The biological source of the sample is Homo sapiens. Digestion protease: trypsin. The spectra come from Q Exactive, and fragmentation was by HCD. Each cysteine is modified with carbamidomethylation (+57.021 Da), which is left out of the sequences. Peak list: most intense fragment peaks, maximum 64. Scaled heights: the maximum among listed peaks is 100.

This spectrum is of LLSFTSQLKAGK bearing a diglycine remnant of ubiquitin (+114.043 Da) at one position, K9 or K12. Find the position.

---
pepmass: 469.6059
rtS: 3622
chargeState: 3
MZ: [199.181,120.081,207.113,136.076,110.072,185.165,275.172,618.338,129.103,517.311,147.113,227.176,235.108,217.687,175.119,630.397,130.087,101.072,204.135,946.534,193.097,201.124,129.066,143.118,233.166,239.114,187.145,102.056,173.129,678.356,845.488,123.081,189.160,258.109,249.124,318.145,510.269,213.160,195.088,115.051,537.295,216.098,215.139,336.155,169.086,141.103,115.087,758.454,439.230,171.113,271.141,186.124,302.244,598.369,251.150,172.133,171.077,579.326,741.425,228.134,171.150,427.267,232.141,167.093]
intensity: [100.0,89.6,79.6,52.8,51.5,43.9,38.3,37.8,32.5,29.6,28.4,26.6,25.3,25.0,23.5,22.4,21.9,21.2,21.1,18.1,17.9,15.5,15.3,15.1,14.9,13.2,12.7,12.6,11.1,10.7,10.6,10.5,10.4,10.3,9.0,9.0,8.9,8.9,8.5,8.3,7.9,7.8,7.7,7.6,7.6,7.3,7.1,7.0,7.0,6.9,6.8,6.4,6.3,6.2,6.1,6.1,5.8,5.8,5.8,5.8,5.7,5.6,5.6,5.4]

Evidence: y1 at 147.113, y2 at 204.135 and y3 at 275.172. Fits K9. Does not fit K12. Result: site K9, LLSFTSQLK[GG]AGK.

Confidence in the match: 99%
Assignments: 101.072 = immonium Q; 120.081 = immonium F; 129.103 = y1-H2O; 130.087 = y1-NH3; 147.113 = y1; 186.124 = y2-H2O; 199.181 = a2; 204.135 = y2; 227.176 = b2; 275.172 = y3; 318.145 = internal SFT-H2O; 336.155 = internal SFT; 427.267 = internal LK[GG]A; 517.311 = y4; 630.397 = y5; 741.425 = y6-NH3; 758.454 = y6; 845.488 = y7; 946.534 = y8